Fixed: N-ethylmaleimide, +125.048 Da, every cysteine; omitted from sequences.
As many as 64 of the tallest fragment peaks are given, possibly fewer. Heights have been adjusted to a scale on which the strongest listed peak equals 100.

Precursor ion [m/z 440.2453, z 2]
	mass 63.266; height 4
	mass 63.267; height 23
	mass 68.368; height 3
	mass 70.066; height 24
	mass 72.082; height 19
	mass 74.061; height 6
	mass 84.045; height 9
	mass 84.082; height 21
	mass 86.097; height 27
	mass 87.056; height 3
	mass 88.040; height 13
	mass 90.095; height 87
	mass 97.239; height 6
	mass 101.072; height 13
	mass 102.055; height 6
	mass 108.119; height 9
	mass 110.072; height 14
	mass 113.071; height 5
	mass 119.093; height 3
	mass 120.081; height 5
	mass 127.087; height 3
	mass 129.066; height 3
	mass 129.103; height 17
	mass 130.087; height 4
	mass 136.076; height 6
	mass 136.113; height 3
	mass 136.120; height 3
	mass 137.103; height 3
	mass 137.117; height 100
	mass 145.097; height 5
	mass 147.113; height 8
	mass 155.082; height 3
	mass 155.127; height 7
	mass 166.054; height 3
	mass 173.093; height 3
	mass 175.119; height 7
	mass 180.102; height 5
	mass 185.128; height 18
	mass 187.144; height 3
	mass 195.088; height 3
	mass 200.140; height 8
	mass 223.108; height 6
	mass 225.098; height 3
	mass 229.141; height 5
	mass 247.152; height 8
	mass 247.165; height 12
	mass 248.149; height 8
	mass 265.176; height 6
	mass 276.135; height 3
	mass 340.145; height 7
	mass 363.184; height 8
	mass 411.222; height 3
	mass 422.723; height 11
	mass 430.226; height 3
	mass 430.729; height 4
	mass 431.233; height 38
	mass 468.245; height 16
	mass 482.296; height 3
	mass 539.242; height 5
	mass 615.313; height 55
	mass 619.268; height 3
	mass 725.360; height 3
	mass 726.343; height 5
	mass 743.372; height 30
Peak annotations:
P immonium 70.066
E-H2O immonium 84.045
Q immonium 101.072
E immonium 102.055
F immonium 120.081
y1 185.128
b2-H2O 247.165
b2-NH3 248.149
b2 265.176
y6-H2O++ 363.184
y3 411.222
y4 468.245
y5 615.313
y6-H2O 725.360
y6-NH3 726.343
y6 743.372
Matches:
#1 K(+8.01)QFGPER(+10.01) | 99%
Molecular formula: C26[13C]12H60N6[15N]6O11
Theoretical neutral mass: 878.4729 Da
Mass error: +3.6 ppm
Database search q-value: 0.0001
Observed mass: 878.476 Da
Order taken from the database: P5-E6

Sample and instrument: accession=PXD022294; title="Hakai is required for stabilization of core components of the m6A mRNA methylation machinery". Species of origin: Drosophila melanogaster. S2R+ cells depleted by dsRNA over 6 days, MG132 for 6 h before RIPA lysis; SILAC heavy/light lysates mixed 1:1, in-gel trypsin digestion, C18 StageTips; LC-MS/MS on Q Exactive Plus, MaxQuant quantification. The sample: strain: S2R+; material: cells; silac mix: Hakai knockdown (heavy) vs lacZ control knockdown (light), forward. enzyme=trypsin. The mass spectrometer used was Q Exactive Plus, with HCD as the fragmentation method.